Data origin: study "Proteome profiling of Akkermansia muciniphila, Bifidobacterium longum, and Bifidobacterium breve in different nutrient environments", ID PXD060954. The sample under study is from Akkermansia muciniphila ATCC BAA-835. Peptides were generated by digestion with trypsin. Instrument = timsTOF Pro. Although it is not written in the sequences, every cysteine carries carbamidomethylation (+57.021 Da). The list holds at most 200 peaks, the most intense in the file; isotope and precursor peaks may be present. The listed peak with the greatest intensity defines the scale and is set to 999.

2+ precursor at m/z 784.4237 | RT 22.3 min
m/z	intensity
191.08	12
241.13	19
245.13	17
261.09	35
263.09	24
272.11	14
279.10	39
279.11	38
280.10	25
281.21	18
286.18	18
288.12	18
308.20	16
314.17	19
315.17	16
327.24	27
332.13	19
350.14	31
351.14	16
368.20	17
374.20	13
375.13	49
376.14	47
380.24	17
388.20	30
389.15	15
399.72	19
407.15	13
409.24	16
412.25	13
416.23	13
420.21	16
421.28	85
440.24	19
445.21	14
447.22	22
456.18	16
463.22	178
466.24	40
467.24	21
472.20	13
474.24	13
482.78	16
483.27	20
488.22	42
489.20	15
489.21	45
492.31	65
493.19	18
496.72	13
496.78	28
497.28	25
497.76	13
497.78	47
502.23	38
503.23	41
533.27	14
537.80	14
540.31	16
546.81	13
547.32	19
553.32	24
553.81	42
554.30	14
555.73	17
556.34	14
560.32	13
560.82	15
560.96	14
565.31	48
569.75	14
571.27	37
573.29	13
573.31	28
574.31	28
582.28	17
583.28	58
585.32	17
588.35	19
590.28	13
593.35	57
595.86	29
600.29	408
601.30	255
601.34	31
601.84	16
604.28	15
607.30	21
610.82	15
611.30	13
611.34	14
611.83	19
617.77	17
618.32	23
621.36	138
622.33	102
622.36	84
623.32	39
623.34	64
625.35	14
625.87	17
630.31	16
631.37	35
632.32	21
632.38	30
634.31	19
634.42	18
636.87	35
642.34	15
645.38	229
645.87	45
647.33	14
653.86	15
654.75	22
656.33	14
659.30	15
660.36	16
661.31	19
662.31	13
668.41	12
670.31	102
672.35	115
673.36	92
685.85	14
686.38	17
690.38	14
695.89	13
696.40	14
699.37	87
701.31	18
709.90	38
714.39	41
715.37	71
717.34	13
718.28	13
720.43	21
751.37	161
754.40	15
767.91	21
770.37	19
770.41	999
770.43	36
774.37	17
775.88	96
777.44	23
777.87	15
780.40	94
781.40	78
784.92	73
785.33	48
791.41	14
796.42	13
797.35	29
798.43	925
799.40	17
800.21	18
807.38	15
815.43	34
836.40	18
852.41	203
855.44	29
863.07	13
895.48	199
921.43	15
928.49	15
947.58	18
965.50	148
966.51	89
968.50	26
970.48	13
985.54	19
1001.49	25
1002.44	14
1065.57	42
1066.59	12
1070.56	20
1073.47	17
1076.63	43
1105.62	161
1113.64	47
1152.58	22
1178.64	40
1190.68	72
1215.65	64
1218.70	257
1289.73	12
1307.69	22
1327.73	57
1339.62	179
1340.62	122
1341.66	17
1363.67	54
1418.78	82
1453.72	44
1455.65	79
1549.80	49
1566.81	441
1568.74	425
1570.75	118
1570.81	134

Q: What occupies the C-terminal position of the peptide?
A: Residue: methionine (M).

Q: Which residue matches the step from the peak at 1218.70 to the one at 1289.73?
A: gap=71.03; residue=alanine (A); residue mass=71.04

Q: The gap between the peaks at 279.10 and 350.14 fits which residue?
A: The interval measures 71.04 and matches alanine (A), residue mass 71.04.

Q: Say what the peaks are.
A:
279.10  y2
350.14  y3
463.22  y4
770.41  y7
327.24  b3
585.32  b5
699.37  b6
798.43  b7
399.72  b7^2
895.48  b8
496.78  b9^2
1105.62  b10
553.32  b10^2
1218.70  b11
1289.73  b12
645.38  b12^2
1418.78  b13
709.90  b13^2
261.09  y2-18
332.13  y3-18
445.21  y4-18
965.50  y9-18
601.34  b11-17^2
636.87  b12-17^2
770.43  a7
308.20  int PPI
314.17  int LAE
421.28  int PPIL
472.20  int EENV
492.31  int PPILA
621.36  int PPILAE
351.14  y3 iso1
497.28  b9^2 iso1
622.36  int PPILAE iso1
645.87  b12^2 iso1
966.51  y9-18 iso1

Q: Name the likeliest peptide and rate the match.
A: VVKEENVPPILAEM - 99%